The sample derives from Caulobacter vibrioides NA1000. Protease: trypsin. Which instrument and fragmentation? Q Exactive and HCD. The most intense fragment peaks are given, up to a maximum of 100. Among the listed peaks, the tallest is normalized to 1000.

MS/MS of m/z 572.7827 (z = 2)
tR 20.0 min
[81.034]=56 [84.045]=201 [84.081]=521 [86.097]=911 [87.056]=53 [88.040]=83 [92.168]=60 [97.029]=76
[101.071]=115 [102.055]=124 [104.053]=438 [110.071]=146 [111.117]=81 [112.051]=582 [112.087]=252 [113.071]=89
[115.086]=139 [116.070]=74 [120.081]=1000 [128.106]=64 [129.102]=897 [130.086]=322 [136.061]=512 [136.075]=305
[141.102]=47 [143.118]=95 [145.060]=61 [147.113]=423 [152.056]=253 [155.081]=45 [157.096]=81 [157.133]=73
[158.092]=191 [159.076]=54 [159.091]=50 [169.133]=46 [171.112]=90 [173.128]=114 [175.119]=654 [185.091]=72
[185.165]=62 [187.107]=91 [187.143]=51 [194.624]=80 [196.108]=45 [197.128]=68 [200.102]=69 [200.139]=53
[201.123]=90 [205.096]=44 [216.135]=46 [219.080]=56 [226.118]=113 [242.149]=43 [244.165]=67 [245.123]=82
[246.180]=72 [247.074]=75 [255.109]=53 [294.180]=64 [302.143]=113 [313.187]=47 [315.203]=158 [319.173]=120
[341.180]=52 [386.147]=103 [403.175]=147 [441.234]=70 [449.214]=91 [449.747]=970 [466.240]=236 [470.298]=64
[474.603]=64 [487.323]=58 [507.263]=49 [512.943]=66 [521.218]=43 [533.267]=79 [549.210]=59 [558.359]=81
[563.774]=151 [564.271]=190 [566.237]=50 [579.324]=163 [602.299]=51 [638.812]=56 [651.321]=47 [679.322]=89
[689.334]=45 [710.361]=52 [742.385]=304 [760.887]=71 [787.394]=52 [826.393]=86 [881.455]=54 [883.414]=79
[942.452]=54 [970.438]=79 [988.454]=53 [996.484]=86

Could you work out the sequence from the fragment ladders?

The precursor ion (m/z 572.7827, charge 2+) has a neutral mass of 1143.551 Da.

Reading the y ions from the C-terminus, with water plus a proton (19.018) as the start:
y1 175.119: +156.101 = R
y3 319.173: +144.054 = a gap that fits G + S (order open)
y4 466.240: +147.067 = F
y5 579.324: +113.084 = L/I
y6 742.385: +163.061 = Y
Taking the last y ion from MH+ leaves 402.17 = a stretch of undetermined residues

b series (read from the N-terminus; start 1.007, a proton):
b2 247.074: +246.067 = a gap that fits D + M (order open)
b3 403.175: +156.101 = R
b4 566.237: +163.062 = Y
b5 679.322: +113.085 = L/I
b6 826.393: +147.071 = F
b7 883.414: +57.021 = G
b8 970.438: +87.024 = S
Spacing between the final b ion and MH+ minus water: 156.11 = R

That gives [246.067 Da]RYLFGSR; these steps do not settle the rest. Mass does not tell L from I, so L stands for either.

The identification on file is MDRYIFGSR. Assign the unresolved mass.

MD weighs 246.067, for the gap of 246.067.
The peptide's calculated mass is 1143.550 Da.

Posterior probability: 0.99
Peak annotations:
  120.081 immonium F
  449.747 y7++
  86.097 immonium L/I
  175.119 y1+
  104.053 immonium M
  136.075 immonium Y
  742.385 y6+
  112.087 immonium R-NH3
  466.240 y4+
  158.092 y1-NH3+
  564.271 precursor-NH3++
  579.324 y5+
  563.774 precursor-H2O++
  403.175 b3+
  319.173 y3+
  302.143 y3-NH3+
  386.147 b3-NH3+
  449.214 y4-NH3+
  679.322 b5+
  826.393 b6+
  996.484 y8-NH3+
  88.040 immonium D
  245.123 y2-NH3+
  883.414 b7+
  970.438 b8+
  247.074 b2+
  441.234 y7-NH3++
  145.060 internal GS
  549.210 b4-NH3+
  219.080 a2+
  881.455 y7-NH3+
  942.452 a8+
  566.237 b4+
  507.263 y8++
  205.096 internal FG